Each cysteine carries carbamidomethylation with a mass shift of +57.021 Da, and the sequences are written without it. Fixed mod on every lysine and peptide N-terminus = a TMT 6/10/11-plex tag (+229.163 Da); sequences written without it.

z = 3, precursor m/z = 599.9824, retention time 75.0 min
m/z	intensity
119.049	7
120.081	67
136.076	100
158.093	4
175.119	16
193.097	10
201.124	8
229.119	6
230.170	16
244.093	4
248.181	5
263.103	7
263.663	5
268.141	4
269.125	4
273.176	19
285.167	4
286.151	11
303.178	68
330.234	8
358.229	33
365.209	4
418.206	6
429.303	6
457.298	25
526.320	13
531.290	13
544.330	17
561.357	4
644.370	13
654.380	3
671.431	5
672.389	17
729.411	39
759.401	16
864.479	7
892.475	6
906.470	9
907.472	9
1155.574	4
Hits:
- QVSQGYFDILDQR	almost certain
Molecular formula: C77[13C]4H125N20[15N]O25 | Calculated monoisotopic mass: 1796.9260 Da | From protein: Isoleucine--tRNA ligase, cytoplasmic (IleRS, Q8MSW0) | Protein positions: 941-953 | Taxon: Drosophila melanogaster | Measured neutral mass: 1796.925 Da
Assignments: 120.08 immonium F | 136.08 immonium Y | 158.09 y1-NH3 | 175.12 y1 | 201.12 internal-DI-CO | 229.12 internal-DI | 230.17 cleaved tag | 244.09 internal-DQ | 263.10 internal-FD | 285.17 y2-H2O | 286.15 y2-NH3 | 303.18 y2 | 330.23 a1 | 358.23 b1 | 418.21 y3 | 429.30 a2 | 457.30 b2 | 526.32 b3-H2O | 531.29 y4 | 544.33 b3 | 644.37 y5 | 654.38 b4-H2O | 672.39 b4 | 729.41 b5 | 759.40 y6 | 864.48 a6 | 892.48 b6 | 906.47 y7 | 907.47 y7 isotope

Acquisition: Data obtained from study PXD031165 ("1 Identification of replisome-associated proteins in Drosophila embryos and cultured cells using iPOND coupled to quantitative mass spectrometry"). Sample source (organism): Drosophila melanogaster. Sample conditions: extract: iPOND streptavidin pull-down of EdU-labelled nascent chromatin; multiplexed conditions: EdU pulse and thymidine chase replicates. The protease here was trypsin. Fragmentation technique: HCD.